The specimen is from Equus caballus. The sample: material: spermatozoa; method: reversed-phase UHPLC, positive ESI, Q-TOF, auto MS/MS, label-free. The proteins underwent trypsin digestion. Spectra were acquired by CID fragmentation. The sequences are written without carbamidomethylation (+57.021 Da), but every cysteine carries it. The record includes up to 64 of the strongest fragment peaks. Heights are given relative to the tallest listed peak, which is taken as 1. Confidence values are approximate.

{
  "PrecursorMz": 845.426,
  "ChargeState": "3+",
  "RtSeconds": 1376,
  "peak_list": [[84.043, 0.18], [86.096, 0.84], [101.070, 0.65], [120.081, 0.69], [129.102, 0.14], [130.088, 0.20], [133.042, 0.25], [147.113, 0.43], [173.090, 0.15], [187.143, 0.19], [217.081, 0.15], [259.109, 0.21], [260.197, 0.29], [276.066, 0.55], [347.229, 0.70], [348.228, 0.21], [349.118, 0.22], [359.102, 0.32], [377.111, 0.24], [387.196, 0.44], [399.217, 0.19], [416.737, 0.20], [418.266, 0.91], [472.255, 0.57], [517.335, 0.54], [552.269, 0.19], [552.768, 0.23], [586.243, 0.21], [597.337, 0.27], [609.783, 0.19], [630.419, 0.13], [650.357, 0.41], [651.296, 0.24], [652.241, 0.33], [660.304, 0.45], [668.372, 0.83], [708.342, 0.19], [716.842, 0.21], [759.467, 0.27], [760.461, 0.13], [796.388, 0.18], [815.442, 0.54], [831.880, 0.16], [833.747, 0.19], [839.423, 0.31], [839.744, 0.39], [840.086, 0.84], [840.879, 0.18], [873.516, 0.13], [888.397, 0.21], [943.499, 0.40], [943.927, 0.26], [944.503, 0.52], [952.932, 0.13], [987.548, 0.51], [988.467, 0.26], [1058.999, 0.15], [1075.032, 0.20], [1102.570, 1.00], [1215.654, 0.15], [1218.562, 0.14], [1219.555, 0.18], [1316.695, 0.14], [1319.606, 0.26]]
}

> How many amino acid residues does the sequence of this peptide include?
Residues: 22.

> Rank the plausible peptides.
- ETRPLAFQCDTLDNNEIVASIK (99%)

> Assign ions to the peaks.
- immonium E-H2O, 84.043
- immonium L/I, 86.096
- immonium Q, 101.070
- immonium F, 120.081
- y1-H2O, 129.102
- y1-NH3, 130.088
- immonium C(cam), 133.042
- y1, 147.113
- internal-DT, 217.081
- y2, 260.197
- internal-CD, 276.066
- y3, 347.229
- internal-CDT-H2O, 359.102
- internal-CDT, 377.111
- b3, 387.196
- b7-H2O++, 399.217
- y4, 418.266
- b8++, 472.255
- y5, 517.335
- b9++, 552.269
- b9++ isotope, 552.768
- b5, 597.337
- b10++, 609.783
- y6, 630.419
- b6-H2O, 650.357
- b11-H2O++, 651.296
- b11++, 660.304
- b6, 668.372
- b12-NH3++, 708.342
- b12++, 716.842
- y7, 759.467
- y14++, 796.388
- b7, 815.442
- precursor-H2O+++, 839.423
- precursor-NH3+++, 839.744
- y8, 873.516
- b15++, 888.397
- b8, 943.499
- b16-H2O++, 943.927
- b16++, 952.932
- y9, 987.548
- b18++, 1058.999
- y10, 1102.570
- y11, 1215.654
- b10, 1218.562
- b10 isotope, 1219.555
- y12, 1316.695
- b11, 1319.606

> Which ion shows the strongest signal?
Ion y10 is the peak at m/z 1102.570: the last 10 residues (DNNEIVASIK), charge 1+.

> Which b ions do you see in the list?
b3, b5, b6, b7, b8, b9, b10, b11, b12, b15, b16 and b18.

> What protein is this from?
Sperm acrosome associated 1 (SPACA1, A0A9L0SUM9), residues 181 to 202.

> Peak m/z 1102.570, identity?
The annotation at m/z 1102.570 is y10, which stands for the last 10 residues (DNNEIVASIK), charge 1+.